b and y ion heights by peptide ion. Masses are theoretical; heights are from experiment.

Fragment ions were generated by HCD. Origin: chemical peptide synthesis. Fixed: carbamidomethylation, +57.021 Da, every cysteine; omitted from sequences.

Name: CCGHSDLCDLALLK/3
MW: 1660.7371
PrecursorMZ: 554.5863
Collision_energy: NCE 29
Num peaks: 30
147.113 46 y1+
187.144 3 y3++
258.078 11 b4++
260.197 43 y2+
301.594 3 b5++
321.069 6 b2+
359.108 100 b6++
373.281 26 y3+
415.650 17 b7++
416.733 19 y7++
444.318 41 y4+
473.276 4 y8++
495.665 5 b8++
515.149 15 b4+
553.178 69 b9++
557.402 40 y5+
609.720 33 b10++
642.834 10 y11++
645.239 24 b11++
671.345 20 y12++
672.429 74 y6+
717.208 55 b6+
751.361 30 y13++
830.292 40 b7+
832.460 83 y7+
945.544 16 y8+
1060.571 11 y9+
1105.350 22 b9+
1147.603 11 y10+
1289.471 14 b11+

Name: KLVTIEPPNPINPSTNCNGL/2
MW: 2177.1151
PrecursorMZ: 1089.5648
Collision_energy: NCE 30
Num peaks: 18
303.166 3 y3+
341.255 9 b3+
442.302 6 b4+
463.197 8 y4+
555.386 16 b5+
577.240 9 y5+
678.288 7 y6+
684.429 55 b6+
765.320 3 y7+
781.482 7 b7+
862.372 100 y8+
976.415 19 y9+
992.578 32 b9+
1024.017 6 b19++
1186.552 12 y11+
1202.714 21 b11+
1316.757 33 b12+
1494.701 13 y14+

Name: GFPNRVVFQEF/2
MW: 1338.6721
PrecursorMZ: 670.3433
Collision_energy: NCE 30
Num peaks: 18
166.086 83 y1+
205.097 22 b2+
295.129 22 y2+
385.719 3 b7++
423.187 16 y3+
523.283 7 b9++
568.298 44 y9++
570.256 14 y4+
572.294 18 b5+
587.804 9 b10++
671.362 24 b6+
770.431 100 b7+
917.499 58 b8+
924.494 4 y7+
1038.537 9 y8+
1045.558 74 b9+
1135.589 74 y9+
1174.600 19 b10+

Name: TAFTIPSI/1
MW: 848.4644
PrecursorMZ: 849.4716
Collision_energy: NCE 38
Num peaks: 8
132.102 2 y1+
173.092 100 b2+
219.134 25 y2+
316.187 62 y3+
320.160 54 b3+
421.208 26 b4+
429.271 3 y4+
534.292 1 b5+

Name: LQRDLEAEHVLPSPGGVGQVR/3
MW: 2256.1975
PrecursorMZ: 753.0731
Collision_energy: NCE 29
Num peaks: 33
175.119 2 y1+
242.150 1 b2+
385.219 9 y8++
413.725 1 b7++
428.735 1 y9++
459.267 1 y4+
477.262 5 y10++
478.246 2 b8++
513.278 1 b4+
533.804 5 y11++
546.775 100 b9++
558.336 1 y5+
596.309 61 b10++
615.357 1 y6+
626.362 1 b5+
651.867 1 y13++
652.852 31 b11++
672.379 3 y7+
744.894 3 b13++
751.907 1 y15++
755.405 3 b6+
769.432 15 y8+
826.442 4 b7+
850.442 1 b16++
856.464 6 y9+
928.487 1 b18++
953.516 93 y10+
955.484 34 b8+
1066.600 23 y11+
1092.543 5 b9+
1165.669 4 y12+
1191.612 4 b10+
1304.696 5 b11+

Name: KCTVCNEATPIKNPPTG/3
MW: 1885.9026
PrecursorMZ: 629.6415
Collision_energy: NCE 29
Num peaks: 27
177.087 3 y2+
274.140 16 y3+
289.133 6 b2+
325.143 3 b5++
371.193 100 y4+
382.165 6 b6++
390.181 5 b3+
412.237 91 y8++
446.686 40 b7++
462.761 12 y9++
482.205 8 b8++
485.235 14 y5+
489.249 18 b4+
532.729 23 b9++
613.330 21 y6+
649.280 20 b5+
701.844 2 b12++
726.414 11 y7+
758.866 25 b13++
763.323 17 b6+
823.467 94 y8+
892.365 28 b7+
924.515 16 y9+
963.402 26 b8+
995.552 4 y10+
1064.450 19 b9+
1274.587 2 b11+

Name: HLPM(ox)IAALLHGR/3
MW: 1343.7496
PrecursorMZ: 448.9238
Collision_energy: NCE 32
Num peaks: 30
175.119 17 y1+
185.103 17 y3++
232.140 22 y2+
241.645 12 y4++
248.123 29 b4++
251.150 84 b2+
298.187 9 y5++
304.665 12 b5++
333.706 7 y6++
340.183 23 b6++
348.203 7 b3+
369.199 70 y3+
375.702 5 b7++
425.767 3 y8++
432.244 1 b8++
482.283 70 y4+
495.238 61 b4+
499.284 6 y9++
547.811 39 y10++
595.367 52 y5+
604.353 2 y11++
608.323 39 b5+
666.405 100 y6+
679.360 12 b6+
737.442 52 y7+
750.397 26 b7+
850.526 33 y8+
863.481 12 b8+
976.565 2 b9+
997.561 4 y9+

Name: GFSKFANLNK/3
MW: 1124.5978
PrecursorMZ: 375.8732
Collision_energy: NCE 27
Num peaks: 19
147.113 12 y1+
187.624 1 y3++
205.097 15 b2+
244.645 1 y4++
261.156 26 y2+
292.129 1 b3+
353.698 1 y6++
374.240 17 y3+
417.745 16 y7++
420.224 1 b4+
461.261 79 y8++
488.283 17 y4+
534.795 2 y9++
559.320 31 y5+
567.293 3 b5+
638.330 3 b6+
706.388 100 y6+
752.373 2 b7+
834.483 1 y7+

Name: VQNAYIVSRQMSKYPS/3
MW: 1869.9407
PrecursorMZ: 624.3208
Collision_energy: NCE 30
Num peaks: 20
106.050 4 y1+
203.103 100 y2+
228.134 62 b2+
342.177 14 b3+
366.166 28 y3+
413.214 7 b4+
494.261 2 y4+
542.266 8 y9++
581.293 3 y5+
591.800 18 y10++
648.342 16 y11++
729.874 18 y12++
765.393 14 y13++
822.414 46 y14++
834.930 5 b14++
886.443 6 y15++
996.493 2 y8+
1083.525 3 y9+
1182.594 4 y10+
1295.678 4 y11+

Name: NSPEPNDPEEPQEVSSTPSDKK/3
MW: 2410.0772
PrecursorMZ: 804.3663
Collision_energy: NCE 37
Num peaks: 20
147.113 13 y1+
202.082 25 b2+
275.208 44 y2+
299.135 10 b3+
390.235 7 y3+
477.267 6 y4+
525.230 6 b5+
574.320 100 y5+
651.830 19 y12++
675.367 20 y6+
762.399 19 y7+
829.399 9 y15++
849.431 75 y8+
948.500 29 y9+
992.461 11 y18++
1077.542 24 y10+
1109.438 7 b10+
1205.601 7 y11+
1302.654 47 y12+
1657.792 10 y15+

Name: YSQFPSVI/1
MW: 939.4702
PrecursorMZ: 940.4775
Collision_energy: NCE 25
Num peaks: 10
231.170 6 y2+
318.202 2 y3+
379.161 22 b3+
415.255 100 y4+
526.230 23 b4+
562.324 24 y5+
623.282 5 b5+
690.382 3 y6+
710.314 4 b6+
809.383 20 b7+

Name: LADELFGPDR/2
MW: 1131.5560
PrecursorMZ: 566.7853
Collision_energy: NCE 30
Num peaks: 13
175.119 32 y1+
185.128 61 b2+
300.155 27 b3+
387.199 20 y3+
429.198 28 b4+
444.220 71 y4+
542.282 21 b5+
591.289 100 y5+
689.350 16 b6+
704.373 41 y6+
833.415 17 y7+
948.442 53 y8+
1019.479 22 y9+

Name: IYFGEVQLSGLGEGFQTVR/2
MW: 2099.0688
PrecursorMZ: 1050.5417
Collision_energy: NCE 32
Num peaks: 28
175.119 19 y1+
274.187 7 y2+
277.155 39 b2+
375.235 13 y3+
424.223 4 b3+
481.245 5 b4+
503.294 11 y4+
610.287 15 b5+
650.362 5 y5+
707.383 35 y6+
709.356 10 b6+
810.423 1 y15++
836.426 11 y7+
837.414 14 b7+
893.448 65 y8+
950.498 3 b8+
1006.532 15 y9+
1063.553 62 y10+
1094.552 2 b10+
1150.585 100 y11+
1207.636 1 b11+
1263.669 54 y12+
1264.657 38 b12+
1391.728 53 y13+
1490.796 24 y14+
1619.839 5 y15+
1676.860 13 y16+
1823.929 5 y17+